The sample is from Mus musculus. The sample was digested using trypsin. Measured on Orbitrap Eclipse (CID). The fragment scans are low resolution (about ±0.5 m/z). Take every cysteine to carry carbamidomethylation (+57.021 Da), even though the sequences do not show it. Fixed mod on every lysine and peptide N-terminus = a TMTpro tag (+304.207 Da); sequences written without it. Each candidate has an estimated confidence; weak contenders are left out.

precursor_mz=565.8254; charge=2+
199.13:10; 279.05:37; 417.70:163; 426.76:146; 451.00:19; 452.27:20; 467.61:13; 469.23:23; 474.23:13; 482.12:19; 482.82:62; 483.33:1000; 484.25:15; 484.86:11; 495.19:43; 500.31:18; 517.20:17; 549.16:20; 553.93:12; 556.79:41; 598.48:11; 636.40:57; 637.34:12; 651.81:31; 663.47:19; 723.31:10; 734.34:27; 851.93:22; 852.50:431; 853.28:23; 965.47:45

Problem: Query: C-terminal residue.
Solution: F = phenylalanine.

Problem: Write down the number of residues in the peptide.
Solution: The peptide is 7 residues long.

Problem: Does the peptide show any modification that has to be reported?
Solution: No.

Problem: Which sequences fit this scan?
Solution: FAISELF, very high

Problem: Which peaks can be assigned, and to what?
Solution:
279.05	y2
452.27	b1
495.19	y4
556.79	prec-18^2+
636.40	b3
637.34	b3 isotope
852.50	b5
965.47	b6

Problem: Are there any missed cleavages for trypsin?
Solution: No, none.

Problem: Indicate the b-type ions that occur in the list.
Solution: b1, b3, b5 and b6.